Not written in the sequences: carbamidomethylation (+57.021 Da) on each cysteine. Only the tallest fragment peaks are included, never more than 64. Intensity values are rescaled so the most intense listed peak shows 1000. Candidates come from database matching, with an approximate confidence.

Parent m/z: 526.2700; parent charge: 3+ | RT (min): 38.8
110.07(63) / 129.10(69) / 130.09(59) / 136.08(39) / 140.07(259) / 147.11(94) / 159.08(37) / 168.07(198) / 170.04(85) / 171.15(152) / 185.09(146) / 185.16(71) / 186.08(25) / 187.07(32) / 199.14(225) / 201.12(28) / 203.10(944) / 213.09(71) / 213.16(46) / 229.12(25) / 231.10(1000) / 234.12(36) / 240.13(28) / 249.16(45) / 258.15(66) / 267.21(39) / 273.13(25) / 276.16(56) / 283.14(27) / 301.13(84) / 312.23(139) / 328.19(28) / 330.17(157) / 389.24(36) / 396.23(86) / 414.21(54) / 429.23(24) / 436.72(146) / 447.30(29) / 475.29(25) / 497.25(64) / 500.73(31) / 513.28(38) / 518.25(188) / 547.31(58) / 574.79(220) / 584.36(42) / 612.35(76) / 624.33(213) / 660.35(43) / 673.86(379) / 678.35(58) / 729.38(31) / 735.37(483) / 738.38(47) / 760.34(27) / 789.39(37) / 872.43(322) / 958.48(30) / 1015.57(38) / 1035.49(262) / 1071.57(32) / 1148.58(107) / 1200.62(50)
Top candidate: TEVVIYHGMSALQ[Deamidated]K
Confidence in the match: high
Mods: deamidation on Q13
Elemental formula: C70H113N17O22S
Monoisotopic mass: 1575.7967 Da
Error: -5.4 ppm
Share of listed intensity explained: 80%
Protein: Chromodomain-helicase-DNA-binding protein 1-like (CHD1L, Q86WJ1)
Protein's organism: Homo sapiens
Residues whose order the peaks leave open: S10-A11
Assigned peaks:
147.11: y1
276.16: y2
389.24: y3
547.31: y5
678.35: y6
735.37: y7
872.43: y8
436.72: y8^2
1035.49: y9
518.25: y9^2
1148.58: y10
574.79: y10^2
624.33: y11^2
673.86: y12^2
738.38: y13^2
231.10: b2
330.17: b3
429.23: b4
129.10: y1-H2O
130.09: y1-NH3
258.15: y2-H2O
729.38: y13-H2O^2
213.09: b2-H2O
203.10: a2
159.08: int. SA
171.15: int. VV-CO
185.16: int. VI-CO
199.14: int. VV
201.12: int. EV-CO
213.16: int. VI
229.12: int. EV
273.13: int. YH-CO
301.13: int. YH
312.23: int. VVI
328.19: int. EVV
414.21: int. IYH
475.29: int. VVIY
513.28: int. VIYH
110.07: imm. H
136.08: imm. Y

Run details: The sample was taken from Homo sapiens. Proteins were cut into peptides with trypsin. The experiment used HCD for fragmentation.